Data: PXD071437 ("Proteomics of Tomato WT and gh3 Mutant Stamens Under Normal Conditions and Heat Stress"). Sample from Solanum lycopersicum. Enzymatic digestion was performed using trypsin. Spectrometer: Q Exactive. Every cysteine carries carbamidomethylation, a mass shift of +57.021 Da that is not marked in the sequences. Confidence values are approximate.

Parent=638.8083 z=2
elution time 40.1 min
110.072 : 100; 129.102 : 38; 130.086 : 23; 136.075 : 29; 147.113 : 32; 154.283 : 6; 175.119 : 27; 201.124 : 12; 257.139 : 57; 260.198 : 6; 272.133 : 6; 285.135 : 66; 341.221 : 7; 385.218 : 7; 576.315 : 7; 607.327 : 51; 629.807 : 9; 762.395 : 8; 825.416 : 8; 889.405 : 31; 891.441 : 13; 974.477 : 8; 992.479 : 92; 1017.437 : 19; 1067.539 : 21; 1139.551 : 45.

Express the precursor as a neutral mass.
That works out to 1275.602 Da: (m/z − 1.00728) × 2.

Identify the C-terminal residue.
Arginine [R].

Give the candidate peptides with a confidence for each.
HFTETCVLNR [very strong, 99%]

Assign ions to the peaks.
110.072 is imm. H | 175.119 is y1 | 257.139 is a2 | 272.133 is y2-NH3 | 285.135 is b2 | 385.218 is y3-NH3 | 629.807 is precursor-H2O++ | 762.395 is y6 | 891.441 is y7 | 974.477 is y8-H2O | 992.479 is y8 | 1139.551 is y9

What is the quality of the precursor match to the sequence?
The error is -0.8 ppm relative to the theoretical m/z of 638.8088.

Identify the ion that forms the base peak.
m/z 110.072 is identified as imm. H, representing the immonium ion of histidine.

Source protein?
Ribonuclease (A0A3Q7FU74), residues 274 to 283.